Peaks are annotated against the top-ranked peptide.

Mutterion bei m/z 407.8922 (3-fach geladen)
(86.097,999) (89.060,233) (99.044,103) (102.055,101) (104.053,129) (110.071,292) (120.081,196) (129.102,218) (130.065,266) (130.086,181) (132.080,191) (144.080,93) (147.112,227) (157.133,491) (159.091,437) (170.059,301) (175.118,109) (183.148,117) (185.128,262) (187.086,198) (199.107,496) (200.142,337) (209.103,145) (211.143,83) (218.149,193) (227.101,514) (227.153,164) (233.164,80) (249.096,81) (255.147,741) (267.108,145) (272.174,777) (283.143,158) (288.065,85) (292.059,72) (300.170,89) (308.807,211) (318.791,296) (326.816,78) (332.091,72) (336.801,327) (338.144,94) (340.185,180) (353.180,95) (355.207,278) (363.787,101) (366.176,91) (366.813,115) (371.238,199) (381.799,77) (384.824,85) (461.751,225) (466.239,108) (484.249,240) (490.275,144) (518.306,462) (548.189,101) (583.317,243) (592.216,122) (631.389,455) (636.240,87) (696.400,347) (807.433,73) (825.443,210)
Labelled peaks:
- imm L/I, 86.097
- a2, 272.174
- imm W, 159.091
- y6, 696.400
- imm H, 110.071
- y3, 355.207
- y5, 583.317
- y4, 484.249
- y1, 147.112
- y8²⁺, 461.751
- y1-H2O, 129.102
- y7, 825.443
- y2, 218.149
- y1-NH3, 130.086
- internal LPE, 340.185
- y4-H2O, 466.239
- imm E, 102.055
- internal EHA, 338.144
- internal VEH, 366.176
- b2, 300.170
- y7-H2O, 807.433
Interpretation: WLPELVEHAK [99%]
Modifications: none | Elemental formula: C58H88N14O15 | Monoisotopic mass: 1220.6554 Da | Matched intensity: 39% | Source protein: Methylmalonate-semialdehyde/malonate-semialdehyde dehydrogenase [acylating], mitochondrial (ALDH6A1, Q02252) | Location: 332-341 | Organism: Homo sapiens | Precursor neutral mass: 1220.655 Da

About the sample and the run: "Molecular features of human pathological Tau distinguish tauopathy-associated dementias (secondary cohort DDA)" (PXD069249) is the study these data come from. The biological material was derived from Homo sapiens. Recorded for this sample: material: brain tissue, Brodmann area 39; extract: sarkosyl-insoluble fraction; clinical group: corticobasal degeneration. Proteins were cut into peptides with trypsin. The fragmentation method was HCD, and the measurements were made on Q Exactive HF.